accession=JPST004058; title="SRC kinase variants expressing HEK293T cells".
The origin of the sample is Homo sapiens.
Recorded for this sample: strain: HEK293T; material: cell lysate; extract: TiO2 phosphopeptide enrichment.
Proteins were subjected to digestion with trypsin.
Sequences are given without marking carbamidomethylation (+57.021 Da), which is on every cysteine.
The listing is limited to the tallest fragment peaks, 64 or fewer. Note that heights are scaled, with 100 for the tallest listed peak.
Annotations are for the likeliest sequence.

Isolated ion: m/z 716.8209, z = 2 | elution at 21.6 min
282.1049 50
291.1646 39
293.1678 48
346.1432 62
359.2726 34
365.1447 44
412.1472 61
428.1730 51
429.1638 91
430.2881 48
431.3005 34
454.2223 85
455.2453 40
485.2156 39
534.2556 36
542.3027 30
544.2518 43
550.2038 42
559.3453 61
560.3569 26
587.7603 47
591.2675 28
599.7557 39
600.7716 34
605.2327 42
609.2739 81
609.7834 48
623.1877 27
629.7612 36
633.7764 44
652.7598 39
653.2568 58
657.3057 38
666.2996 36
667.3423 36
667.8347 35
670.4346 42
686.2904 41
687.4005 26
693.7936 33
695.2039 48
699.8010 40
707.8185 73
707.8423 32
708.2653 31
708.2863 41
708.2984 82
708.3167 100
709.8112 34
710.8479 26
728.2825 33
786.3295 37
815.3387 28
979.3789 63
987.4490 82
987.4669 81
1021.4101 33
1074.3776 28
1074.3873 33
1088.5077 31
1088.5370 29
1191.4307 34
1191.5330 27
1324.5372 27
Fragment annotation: 559.3453 -> y_5; 687.4005 -> y_6 +Q; 987.4490 -> y_8 +GY[Phospho]; 1088.5077 -> y_9 +T; 609.2739 -> y_10++ +E; 666.2996 -> y_11++ +N; 1074.3776 -> b_9; 600.7716 -> y_10-NH3++; 428.1730 -> b_4-H2O; 429.1638 -> b_4-NH3; 667.8347 -> p-H3PO4++; 707.8185 -> p-H2O++; 708.3167 -> p-NH3++
Ranked matches: {"TNETGY[Phospho]QEAIVK": "95%"}
Elemental formula: C58H94N15O25P
Error: -0.7 ppm
Matched intensity: 26%
Organism: Homo sapiens
Precursor neutral mass: 1431.627 Da
Order not fixed by the main ion series: G5-Y6, E8-A9, I10-K12